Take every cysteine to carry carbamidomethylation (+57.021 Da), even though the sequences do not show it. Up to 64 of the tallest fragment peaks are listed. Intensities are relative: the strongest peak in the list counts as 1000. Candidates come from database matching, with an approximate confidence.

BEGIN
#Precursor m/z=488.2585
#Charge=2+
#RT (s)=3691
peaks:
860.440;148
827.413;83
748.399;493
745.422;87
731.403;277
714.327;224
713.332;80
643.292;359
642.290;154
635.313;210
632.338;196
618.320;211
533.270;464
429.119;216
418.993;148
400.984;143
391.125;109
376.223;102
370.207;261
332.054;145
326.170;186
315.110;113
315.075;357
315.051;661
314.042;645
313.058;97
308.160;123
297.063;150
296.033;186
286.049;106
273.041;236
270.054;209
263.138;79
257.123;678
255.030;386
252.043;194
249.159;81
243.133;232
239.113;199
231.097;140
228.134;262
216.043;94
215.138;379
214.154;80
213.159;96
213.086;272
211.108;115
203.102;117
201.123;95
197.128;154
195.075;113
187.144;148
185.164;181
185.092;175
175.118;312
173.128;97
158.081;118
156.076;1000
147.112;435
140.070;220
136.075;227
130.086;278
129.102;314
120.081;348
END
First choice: ETLVYLTH
Confidence: secure, 99%
Modified residues: none
Formula: C45H70N10O14
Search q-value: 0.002
Protein match: Exportin-1 (XPO1, O14980)
Protein positions: 459-466
Organism: Homo sapiens
Precursor neutral mass: 974.502 Da
Stretches of unproven order: E1-T2
Assigned peaks:
136.075  Y immonium
156.076  y1
203.102  a2
213.086  b2-18
231.097  b2
239.113  y2-18
257.123  y2
326.170  b3-18
370.207  y3
376.223  int(LVY)
533.270  y4
632.338  y5
745.422  y6

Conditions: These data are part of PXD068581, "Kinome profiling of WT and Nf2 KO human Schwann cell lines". Organism(s): Homo sapiens. Experimental condition: strain: hTERT ipn02.3 2lambda Schwann cell line; material: cultured Schwann cells; genotype: NF2 knockout; clone: NF2 knockout clone 3; medium: DMEM with 10% fetal bovine serum; extract: multiplexed kinase inhibitor bead (MIB) enrichment. Protease: trypsin. The spectra come from Q Exactive HF, and fragmentation was by HCD.